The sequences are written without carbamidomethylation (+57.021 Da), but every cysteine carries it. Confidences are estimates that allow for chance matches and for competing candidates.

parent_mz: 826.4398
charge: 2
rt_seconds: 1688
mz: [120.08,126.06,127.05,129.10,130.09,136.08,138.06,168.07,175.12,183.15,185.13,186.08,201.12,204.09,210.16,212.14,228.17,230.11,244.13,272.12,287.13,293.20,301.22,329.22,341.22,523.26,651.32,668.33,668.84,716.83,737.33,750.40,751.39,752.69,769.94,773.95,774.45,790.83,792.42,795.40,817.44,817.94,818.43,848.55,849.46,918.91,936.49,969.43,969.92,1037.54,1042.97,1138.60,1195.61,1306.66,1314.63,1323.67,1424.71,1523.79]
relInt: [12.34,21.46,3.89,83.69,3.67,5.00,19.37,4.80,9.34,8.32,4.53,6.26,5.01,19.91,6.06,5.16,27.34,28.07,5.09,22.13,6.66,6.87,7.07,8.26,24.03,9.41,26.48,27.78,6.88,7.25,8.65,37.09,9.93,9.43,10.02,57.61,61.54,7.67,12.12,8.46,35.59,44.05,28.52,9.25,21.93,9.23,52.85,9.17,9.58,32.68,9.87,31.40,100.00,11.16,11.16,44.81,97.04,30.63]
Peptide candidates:
* KVTQGTTSVVQSFNR 0.99
Modifications: none
Chemical formula: C70H118N22O24
Error: -2.4 ppm
Bond coverage: 11 of 14
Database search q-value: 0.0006
Cleavage: one end was not made by the enzyme
Stretches of unproven order: S12-N14
Interpreted peaks:
175.12: y1
523.26: y4
651.32: y5
849.46: y7
936.49: y8
1037.54: y9
1138.60: y10
1195.61: y11
1323.67: y12
1424.71: y13
1523.79: y14
228.17: b2
329.22: b3
210.16: b2-H2O
301.22: a3
817.44: p-H2O++
817.94: p-NH3++
201.12: int. VT
230.11: int. TQ
287.13: int. TQG
120.08: immonium F

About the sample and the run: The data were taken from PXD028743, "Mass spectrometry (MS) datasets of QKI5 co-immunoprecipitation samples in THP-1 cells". Organism: Homo sapiens. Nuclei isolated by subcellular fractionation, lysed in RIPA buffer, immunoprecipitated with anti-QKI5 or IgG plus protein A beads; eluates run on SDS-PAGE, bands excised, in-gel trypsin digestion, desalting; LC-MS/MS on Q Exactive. Recorded for this sample: strain: THP-1; material: nuclear lysate; treatment: IgG control immunoprecipitation. Digested with trypsin. The measurements used Q Exactive as the mass spectrometer and HCD for fragmentation.